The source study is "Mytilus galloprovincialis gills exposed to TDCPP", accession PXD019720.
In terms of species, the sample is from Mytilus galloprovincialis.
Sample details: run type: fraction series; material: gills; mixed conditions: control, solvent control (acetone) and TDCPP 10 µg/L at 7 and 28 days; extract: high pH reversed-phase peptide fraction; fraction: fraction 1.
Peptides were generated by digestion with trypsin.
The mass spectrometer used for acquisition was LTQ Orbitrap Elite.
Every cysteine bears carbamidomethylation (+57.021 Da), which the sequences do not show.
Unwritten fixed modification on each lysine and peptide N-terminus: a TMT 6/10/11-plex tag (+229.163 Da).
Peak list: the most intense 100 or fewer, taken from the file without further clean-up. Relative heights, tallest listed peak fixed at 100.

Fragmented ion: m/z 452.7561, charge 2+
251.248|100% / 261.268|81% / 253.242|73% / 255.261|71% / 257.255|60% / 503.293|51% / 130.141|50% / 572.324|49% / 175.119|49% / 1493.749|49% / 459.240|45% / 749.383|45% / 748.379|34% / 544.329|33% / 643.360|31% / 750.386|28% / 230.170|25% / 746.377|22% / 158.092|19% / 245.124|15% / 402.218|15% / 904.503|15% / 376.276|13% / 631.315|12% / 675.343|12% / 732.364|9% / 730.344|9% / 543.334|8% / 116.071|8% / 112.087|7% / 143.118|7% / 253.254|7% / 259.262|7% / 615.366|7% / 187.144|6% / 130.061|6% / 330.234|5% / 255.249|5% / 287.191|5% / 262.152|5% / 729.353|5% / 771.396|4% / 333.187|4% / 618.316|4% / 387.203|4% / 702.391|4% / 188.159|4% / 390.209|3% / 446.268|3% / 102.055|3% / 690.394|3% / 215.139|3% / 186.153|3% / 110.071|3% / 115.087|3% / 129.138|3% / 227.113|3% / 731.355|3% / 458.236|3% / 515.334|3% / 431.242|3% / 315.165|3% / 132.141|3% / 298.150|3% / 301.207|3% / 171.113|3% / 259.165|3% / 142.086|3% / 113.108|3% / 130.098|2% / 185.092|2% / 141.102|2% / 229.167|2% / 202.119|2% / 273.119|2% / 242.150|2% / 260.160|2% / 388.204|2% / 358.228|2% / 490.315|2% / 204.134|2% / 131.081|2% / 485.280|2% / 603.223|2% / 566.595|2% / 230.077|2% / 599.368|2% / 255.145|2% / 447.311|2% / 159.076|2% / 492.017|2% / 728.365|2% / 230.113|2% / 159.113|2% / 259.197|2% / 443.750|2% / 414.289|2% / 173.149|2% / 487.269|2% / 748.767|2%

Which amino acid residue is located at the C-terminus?
R, arginine.

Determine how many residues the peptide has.
It has 7 residues.

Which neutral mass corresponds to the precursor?
The calculation (m/z − 1.00728) × 2 returns 903.498 Da.

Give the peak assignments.
y(1) +R: 175.12
y(2) +S: 262.15
y(3) +A: 333.19
y(4) +I: 446.27
y(5) +G: 503.29
y(6) +D: 618.32
b(1) +G: 287.19
b(2) +D: 402.22
b(3) +G: 459.24
b(4) +I: 572.32
b(5) +A: 643.36
y(1)-NH3: 158.09
y(2)-NH3: 245.12
y(5)-H2O: 485.28
a(1): 259.20
a(3): 431.24
a(4): 544.33
a(5): 615.37
prec-H2O++: 443.75
prec: 904.50
int(GIA): 242.15
imm. R-NH3: 112.09
cleaved tag: 230.17
tag reporter: 129.14
tag reporter: 130.14

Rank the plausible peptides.
GDGIASR - 99%

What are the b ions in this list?
b1, b2, b3, b4 and b5.

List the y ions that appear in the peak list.
y1, y2, y3, y4, y5 and y6.

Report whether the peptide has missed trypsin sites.
The peptide contains none.

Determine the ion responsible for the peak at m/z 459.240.
That's b(3) at m/z 459.240, in other words the first 3 residues (GDG), charge 1+.